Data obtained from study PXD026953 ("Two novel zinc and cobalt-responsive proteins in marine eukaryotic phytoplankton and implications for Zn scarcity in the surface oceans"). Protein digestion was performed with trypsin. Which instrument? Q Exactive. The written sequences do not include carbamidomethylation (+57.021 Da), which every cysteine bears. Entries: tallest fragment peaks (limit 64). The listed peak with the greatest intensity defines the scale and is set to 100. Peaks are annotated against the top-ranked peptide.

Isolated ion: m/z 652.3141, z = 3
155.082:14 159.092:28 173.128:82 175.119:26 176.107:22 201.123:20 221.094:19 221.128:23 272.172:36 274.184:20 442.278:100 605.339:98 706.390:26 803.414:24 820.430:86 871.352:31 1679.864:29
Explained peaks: y1 (175.12), y2 (272.17), y4 (442.28), y5 (605.34), y6 (706.39), y7 (820.43), a2 (221.13), YG internal (221.09)
Putative peptide: FTYGYQEFVNTYGIPR (90%)
PTMs: none; Precursor mass error: -2.9 ppm; Intensity explained: 61%; Bond coverage: 6 of 15; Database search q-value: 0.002